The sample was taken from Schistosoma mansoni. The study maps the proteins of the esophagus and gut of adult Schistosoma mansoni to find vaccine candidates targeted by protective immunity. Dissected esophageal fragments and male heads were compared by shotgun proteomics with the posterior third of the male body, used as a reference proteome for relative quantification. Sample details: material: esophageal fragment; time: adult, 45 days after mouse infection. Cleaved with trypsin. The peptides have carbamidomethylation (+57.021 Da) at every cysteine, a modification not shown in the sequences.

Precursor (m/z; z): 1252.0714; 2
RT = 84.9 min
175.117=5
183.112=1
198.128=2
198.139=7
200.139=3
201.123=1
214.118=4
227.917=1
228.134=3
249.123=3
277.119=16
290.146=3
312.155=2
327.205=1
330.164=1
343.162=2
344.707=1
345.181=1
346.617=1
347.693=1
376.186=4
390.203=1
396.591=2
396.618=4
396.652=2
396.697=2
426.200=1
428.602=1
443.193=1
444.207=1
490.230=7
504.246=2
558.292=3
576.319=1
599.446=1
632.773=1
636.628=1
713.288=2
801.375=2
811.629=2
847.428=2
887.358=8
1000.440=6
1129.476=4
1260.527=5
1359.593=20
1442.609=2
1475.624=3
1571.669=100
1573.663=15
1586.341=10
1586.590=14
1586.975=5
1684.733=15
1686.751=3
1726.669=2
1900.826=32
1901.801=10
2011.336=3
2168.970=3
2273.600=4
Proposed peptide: FEVNISELPDVMEISSYMEDR, 99%
Mods: none
Formula: C108H167N25O39S2
Monoisotopic mass: 2502.1294 Da
Mass error: -0.5 ppm
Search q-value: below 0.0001
From protein: RNA helicase (G4V6L7)
Position in protein: 406-426
Organism: Schistosoma mansoni
Measured neutral mass: 2502.128 Da
Residues whose order the peaks leave open: F1-E2, S6-L8, P9-D10, Y17-E19
Matched peaks:
- y1, 175.117
- internal IS-H2O, 183.112
- internal NI-CO, 200.139
- internal IS, 201.123
- internal VN, 214.118
- internal NI, 228.134
- a2, 249.123
- b2, 277.119
- y2, 290.146
- internal PDV, 312.155
- internal VNI, 327.205
- internal ISE, 330.164
- internal EVN, 343.162
- b3, 376.186
- internal PDVM, 443.193
- internal NISE, 444.207
- b4, 490.230
- y5, 713.288
- b7-H2O, 801.375
- y7, 887.358
- y8, 1000.440
- y9, 1129.476
- y10, 1260.527
- y11, 1359.593
- y13, 1571.669
- y16, 1900.826